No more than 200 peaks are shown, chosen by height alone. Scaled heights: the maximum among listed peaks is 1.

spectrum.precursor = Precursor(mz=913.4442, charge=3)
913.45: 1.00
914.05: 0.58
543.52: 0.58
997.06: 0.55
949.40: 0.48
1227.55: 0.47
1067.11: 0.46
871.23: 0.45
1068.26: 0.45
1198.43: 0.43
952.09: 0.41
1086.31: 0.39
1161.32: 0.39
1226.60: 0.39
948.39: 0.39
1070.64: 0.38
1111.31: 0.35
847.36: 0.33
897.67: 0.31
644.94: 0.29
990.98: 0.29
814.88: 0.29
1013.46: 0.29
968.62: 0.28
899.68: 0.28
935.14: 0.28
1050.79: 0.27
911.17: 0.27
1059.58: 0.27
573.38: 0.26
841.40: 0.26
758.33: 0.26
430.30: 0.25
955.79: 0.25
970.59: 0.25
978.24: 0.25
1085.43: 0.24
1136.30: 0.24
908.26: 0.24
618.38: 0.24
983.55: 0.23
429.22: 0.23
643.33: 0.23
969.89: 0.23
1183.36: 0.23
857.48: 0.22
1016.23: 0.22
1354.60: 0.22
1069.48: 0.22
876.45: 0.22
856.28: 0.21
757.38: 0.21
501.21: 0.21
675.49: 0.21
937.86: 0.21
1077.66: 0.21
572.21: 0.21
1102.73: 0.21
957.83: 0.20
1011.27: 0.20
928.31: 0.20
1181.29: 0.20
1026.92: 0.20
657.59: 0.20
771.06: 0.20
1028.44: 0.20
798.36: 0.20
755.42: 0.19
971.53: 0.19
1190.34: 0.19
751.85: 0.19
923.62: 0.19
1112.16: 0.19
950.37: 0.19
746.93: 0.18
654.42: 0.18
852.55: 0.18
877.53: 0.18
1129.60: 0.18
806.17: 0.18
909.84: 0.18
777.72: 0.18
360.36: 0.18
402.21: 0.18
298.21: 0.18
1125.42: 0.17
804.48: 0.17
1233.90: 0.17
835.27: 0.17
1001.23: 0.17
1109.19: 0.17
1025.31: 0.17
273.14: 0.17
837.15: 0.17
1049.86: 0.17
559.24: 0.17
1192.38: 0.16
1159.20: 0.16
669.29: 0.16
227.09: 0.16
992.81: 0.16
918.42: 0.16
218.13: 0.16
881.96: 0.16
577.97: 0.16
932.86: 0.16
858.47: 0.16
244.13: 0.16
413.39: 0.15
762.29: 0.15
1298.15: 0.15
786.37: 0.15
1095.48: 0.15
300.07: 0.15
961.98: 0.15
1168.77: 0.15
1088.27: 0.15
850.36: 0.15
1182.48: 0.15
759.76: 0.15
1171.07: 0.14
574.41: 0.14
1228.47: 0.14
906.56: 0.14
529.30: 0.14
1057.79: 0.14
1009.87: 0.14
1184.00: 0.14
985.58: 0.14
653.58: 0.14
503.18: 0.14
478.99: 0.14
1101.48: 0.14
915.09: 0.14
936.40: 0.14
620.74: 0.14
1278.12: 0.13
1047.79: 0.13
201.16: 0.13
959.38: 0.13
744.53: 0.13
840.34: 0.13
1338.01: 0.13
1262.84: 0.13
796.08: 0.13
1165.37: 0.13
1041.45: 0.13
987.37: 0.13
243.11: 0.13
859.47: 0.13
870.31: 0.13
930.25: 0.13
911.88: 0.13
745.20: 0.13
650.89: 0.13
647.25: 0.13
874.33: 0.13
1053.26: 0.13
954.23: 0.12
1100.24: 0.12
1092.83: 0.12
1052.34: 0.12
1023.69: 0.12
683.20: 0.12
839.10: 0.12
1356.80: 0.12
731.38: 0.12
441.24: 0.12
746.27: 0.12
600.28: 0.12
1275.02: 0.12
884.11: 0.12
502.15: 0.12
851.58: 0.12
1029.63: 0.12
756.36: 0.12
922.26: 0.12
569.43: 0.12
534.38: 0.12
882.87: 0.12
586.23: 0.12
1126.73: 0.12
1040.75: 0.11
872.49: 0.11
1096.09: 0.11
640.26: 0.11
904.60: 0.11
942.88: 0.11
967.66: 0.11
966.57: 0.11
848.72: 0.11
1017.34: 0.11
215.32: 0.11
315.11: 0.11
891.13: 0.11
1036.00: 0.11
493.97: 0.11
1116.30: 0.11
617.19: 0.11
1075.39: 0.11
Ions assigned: 218.13 [y2], 360.36 [y4], 618.38 [y6], 847.36 [y8], 948.39 [y9], 1111.31 [y10], 1226.60 [y11], 1354.60 [y12], 771.06 [y13 2+], 857.48 [b8], 1085.43 [b10], 997.06 [b17 2+], 1125.42 [b19 2+], 1190.34 [b20 2+], 1198.43 [b11 or y21 2+], 858.47 [b8 isotope]
First choice: QSKGN[Deamidated]DLLVEIWQDYTTQEEAAAK
Estimated probability: 70%
Other possibilities: Q[Deamidated]SKGNDLLVEIWQDYTTQEEAAAK, 30%
The site of the modification is ambiguous.
Protein: Myosin-4 (unc-54, P02566)
Location: 611-634

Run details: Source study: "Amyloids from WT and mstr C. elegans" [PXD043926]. In terms of species, the sample is from Caenorhabditis elegans. Sample conditions: strain: N2; genotype: wild type; material: whole worms; time: young adult; extract: amyloid enrichment (water-recovered, NaCl-precipitated insoluble fraction). Enzyme: trypsin. For these measurements the instrument was Orbitrap Fusion Lumos and fragmentation was done by HCD. Expect fragment mass errors of up to 0.5 m/z.